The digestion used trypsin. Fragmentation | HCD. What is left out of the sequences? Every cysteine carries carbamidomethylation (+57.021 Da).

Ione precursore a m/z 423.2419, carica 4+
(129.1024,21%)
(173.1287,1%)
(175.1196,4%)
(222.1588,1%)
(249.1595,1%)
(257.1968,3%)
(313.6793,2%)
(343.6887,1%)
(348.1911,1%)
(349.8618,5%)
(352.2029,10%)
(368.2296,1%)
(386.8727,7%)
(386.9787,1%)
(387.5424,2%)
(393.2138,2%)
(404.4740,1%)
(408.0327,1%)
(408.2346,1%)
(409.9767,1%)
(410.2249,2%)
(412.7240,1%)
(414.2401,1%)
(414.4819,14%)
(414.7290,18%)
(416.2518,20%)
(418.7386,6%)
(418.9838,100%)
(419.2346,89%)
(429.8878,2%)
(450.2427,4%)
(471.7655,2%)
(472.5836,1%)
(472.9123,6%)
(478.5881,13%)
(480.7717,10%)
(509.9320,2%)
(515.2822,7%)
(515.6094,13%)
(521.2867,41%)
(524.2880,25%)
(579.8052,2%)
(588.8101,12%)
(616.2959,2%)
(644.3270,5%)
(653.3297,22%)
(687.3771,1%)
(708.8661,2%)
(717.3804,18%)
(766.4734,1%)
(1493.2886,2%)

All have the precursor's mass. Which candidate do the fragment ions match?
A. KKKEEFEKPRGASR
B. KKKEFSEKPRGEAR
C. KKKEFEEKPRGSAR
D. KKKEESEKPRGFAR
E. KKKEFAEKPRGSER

Result: D, KKKEESEKPRGFAR.

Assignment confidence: 99%
Ion assignments: 129.1024 is b_2²⁺, 175.1196 is y_1, 249.1595 is b_4-NH3²⁺, 257.1968 is b_2, 313.6793 is b_5-NH3²⁺, 343.6887 is y_6-NH3²⁺, 349.8618 is y_9³⁺, 352.2029 is y_6²⁺, 414.2401 is b_10³⁺, 416.2518 is y_7²⁺, 418.7386 is precursor-H2O⁴⁺, 418.9838 is precursor-NH3⁴⁺, 419.2346 is precursor-NH3⁴⁺ iso1, 450.2427 is y_4, 471.7655 is y_8-H2O²⁺, 478.5881 is y_12³⁺, 480.7717 is y_8²⁺, 515.2822 is y_9-H2O²⁺, 521.2867 is y_13³⁺, 524.2880 is y_9²⁺, 579.8052 is y_10-H2O²⁺, 588.8101 is y_10²⁺, 644.3270 is y_11-H2O²⁺, 653.3297 is y_11²⁺, 708.8661 is y_12-NH3²⁺, 717.3804 is y_12²⁺